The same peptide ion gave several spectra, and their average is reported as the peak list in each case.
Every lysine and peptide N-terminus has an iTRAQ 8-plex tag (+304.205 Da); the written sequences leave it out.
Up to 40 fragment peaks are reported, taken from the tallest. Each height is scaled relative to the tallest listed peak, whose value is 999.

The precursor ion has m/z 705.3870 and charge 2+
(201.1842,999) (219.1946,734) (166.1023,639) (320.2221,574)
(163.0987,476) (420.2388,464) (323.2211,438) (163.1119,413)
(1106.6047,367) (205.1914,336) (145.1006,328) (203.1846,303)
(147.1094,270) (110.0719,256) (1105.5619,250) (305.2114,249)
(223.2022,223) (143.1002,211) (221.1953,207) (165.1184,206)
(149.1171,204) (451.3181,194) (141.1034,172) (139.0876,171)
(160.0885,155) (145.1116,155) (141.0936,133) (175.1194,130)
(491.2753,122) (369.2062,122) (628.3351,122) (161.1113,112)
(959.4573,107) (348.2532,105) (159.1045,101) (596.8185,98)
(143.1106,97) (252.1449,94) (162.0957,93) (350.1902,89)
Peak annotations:
110.0719  imm. H
305.2114  cleaved tag
350.1902  b4++
420.2388  b1
451.3181  y1
491.2753  b2
628.3351  b3
959.4573  b6
Ranking:
* DAHAMEK | 90%
Modified residues: only the fixed ones
Formula: C46[13C]14H100N16[15N]2O18S
Monoisotopic mass: 1408.7594 Da
Share of listed intensity explained: 15%
Bond coverage: 5 of 6
Source protein: Protein YciE (yciE, P21363)
Species: Escherichia coli
Order not shown by the fragments: M5-E6

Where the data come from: The biological material was derived from Escherichia coli. Fragmentation method: HCD.